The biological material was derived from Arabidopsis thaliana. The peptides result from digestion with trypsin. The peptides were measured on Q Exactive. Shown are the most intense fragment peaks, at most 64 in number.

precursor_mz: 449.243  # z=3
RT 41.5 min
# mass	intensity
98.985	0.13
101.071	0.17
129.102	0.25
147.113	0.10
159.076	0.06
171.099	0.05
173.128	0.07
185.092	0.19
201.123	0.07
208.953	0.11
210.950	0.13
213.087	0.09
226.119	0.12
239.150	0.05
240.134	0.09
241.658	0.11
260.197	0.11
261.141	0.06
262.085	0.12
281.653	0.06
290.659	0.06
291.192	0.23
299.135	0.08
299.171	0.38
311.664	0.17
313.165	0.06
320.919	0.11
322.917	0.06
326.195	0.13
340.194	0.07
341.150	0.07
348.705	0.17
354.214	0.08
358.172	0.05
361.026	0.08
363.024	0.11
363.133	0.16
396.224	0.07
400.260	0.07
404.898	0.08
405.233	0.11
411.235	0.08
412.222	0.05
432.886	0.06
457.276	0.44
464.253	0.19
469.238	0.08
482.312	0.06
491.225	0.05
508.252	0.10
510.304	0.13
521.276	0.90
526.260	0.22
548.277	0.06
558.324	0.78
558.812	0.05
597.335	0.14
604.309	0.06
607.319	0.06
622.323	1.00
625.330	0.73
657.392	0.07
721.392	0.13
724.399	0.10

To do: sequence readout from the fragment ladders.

From precursor m/z 449.243 and charge 3+, the neutral mass comes to 1344.707 Da.

y ladder from the C-terminus, baseline water + proton = 19.018:
y1 147.113: +128.095 = K
y2 260.197: +113.084 = L/I
y4 464.253: +204.056 = perhaps G + M(+15.99) (order unknown)
y5 521.276: +57.023 = G
y6 622.323: +101.047 = T
y7 721.392: +99.069 = V
Spacing between the final y ion and MH+: 624.32 = a gap (residues unknown)

b series, reading in from the N-terminus, initial value a proton (1.007):
b2 213.087: +212.080 = perhaps D + P (order unknown)
b3 341.150: +128.063 = Q
b4 469.238: +128.088 = K
b5 526.260: +57.022 = G
b6 625.330: +99.070 = V
b7 724.399: +99.069 = V

Combined: <gap 212.080>QKGVVTG<gap 204.056>LK. These steps give only the mass of each gap. Mass does not tell L from I, so L stands for either.

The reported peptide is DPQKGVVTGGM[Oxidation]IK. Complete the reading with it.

212.080 Da is DP, whose residues add up to 212.080.
204.056 Da is GM[Oxidation], whose residues add up to 204.057.
Its calculated mass is 1344.707 Da, and the precursor gives 1344.707.

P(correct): 99%
Marked peaks:
y6: 622.323
y5: 521.276
y6-CH4SO: 558.324
b6: 625.330
y5-CH4SO: 457.276
y1-H2O: 129.102
b5: 526.260
a2: 185.092
y4: 464.253
imm(Q): 101.071
y6++: 311.664
TGGM[Oxidation] internal: 363.133
a6: 597.335
PQKGV internal: 510.304
y7: 721.392
GGM[Oxidation] internal: 262.085
b4-H2O++: 226.119
y2: 260.197
y1: 147.113
b5-H2O: 508.252
b7: 724.399
b2: 213.087
PQKG internal: 411.235
b4: 469.238
PQK internal: 354.214
VT internal: 201.123
VT-CO internal: 173.128
b3: 341.150
y7-CH4SO: 657.392
y5++: 261.141
b6-H2O: 607.319
y6-H2O: 604.309
TG internal: 159.076
b6++: 313.165
y11-NH3++: 558.812